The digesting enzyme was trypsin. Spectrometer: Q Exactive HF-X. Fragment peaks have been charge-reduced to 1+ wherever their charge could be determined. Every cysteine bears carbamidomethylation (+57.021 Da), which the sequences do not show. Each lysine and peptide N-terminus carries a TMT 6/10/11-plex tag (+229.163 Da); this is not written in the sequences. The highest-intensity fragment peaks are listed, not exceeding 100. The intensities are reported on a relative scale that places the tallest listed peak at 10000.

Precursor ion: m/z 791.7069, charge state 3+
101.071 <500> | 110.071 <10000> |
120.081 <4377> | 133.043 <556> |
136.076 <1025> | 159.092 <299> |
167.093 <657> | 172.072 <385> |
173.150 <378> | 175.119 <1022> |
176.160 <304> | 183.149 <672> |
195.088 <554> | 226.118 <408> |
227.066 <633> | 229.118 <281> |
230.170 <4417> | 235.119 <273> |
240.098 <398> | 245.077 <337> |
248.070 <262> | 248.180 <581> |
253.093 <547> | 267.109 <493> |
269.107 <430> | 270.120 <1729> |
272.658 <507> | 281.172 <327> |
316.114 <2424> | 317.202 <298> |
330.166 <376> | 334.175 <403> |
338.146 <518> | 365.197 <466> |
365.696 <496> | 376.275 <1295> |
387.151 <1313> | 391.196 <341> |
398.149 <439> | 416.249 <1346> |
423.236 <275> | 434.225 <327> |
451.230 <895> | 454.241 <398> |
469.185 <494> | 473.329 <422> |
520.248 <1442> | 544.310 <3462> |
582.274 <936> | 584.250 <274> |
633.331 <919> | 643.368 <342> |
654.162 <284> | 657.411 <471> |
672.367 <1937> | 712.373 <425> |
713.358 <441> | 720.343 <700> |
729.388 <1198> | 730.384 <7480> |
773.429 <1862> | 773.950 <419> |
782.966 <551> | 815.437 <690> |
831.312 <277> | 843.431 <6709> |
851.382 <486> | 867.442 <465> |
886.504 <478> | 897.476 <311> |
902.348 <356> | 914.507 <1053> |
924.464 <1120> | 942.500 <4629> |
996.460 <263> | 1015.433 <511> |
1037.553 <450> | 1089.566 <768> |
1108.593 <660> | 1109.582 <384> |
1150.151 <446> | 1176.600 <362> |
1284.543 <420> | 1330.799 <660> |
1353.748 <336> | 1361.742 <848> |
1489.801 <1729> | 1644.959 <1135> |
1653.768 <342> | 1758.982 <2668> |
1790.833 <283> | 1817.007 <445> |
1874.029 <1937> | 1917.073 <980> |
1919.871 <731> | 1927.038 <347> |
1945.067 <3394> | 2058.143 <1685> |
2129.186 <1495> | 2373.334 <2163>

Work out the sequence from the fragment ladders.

The precursor at m/z 791.7069, charge 3+, has a neutral mass of 2372.099 Da.

y ions in order from the C-terminus, measured from water plus a proton (19.018):
y2 270.120: +251.102 = a mass that would fit H + N
y4 454.241: +184.121 = a mass that would fit A + L/I
y6 720.343: +266.102 = a mass that would fit E + H
y7 851.382: +131.039 = M
y ion 1284.543: +433.161 = a gap that this step does not resolve
Subtract the last y ion from the whole peptide (MH+): 1088.56 = a gap that this step does not resolve

The b-ion series, read from the N-terminus, with a start of 1.007 (one proton):
b1 416.249: +415.242 = W with the terminal +229.16
b2 544.310: +128.061 = Q
b3 672.367: +128.057 = Q
b4 729.388: +57.021 = G
b5 843.431: +114.043 = N
b6 942.500: +99.069 = V
b7 1089.566: +147.066 = F
b8 1176.600: +87.034 = S
b ion 1653.768: +477.168 = a gap that this step does not resolve
b ion 1790.833: +137.065 = H
b ion 1919.871: +129.038 = E

Joining the ladders at b 1176.600 and y 851.382: 346.13 = a gap that this step does not resolve

These singly charged ions give only part of the sequence: WQQGNVFS(346.13 Da)MHE(184.121 Da)(251.102 Da).

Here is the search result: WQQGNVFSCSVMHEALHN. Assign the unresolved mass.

346.13: C(cam)SV, 346.131 by calculation
184.121: AL, 184.121 by calculation
251.102: HN, 251.102 by calculation
The peptide's calculated mass is 2372.099 Da.

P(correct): 99%
Matched peaks: 270.12 = y2, 454.24 = y4, 720.34 = y6, 851.38 = y7, 1284.54 = y11, 416.25 = b1, 544.31 = b2, 672.37 = b3, 729.39 = b4, 843.43 = b5, 942.50 = b6, 1089.57 = b7, 1176.60 = b8, 1653.77 = b12, 1790.83 = b13, 1919.87 = b14, 253.09 = y2-NH3, 815.44 = a5, 914.51 = a6, 334.18 = VFS internal, 338.15 = HEA internal, 398.15 = MHE internal, 451.23 = HEAL internal, 469.19 = MHEA internal, 101.07 = immonium Q, 110.07 = immonium H, 120.08 = immonium F, 133.04 = immonium C(cam), 159.09 = immonium W, 230.17 = intact tag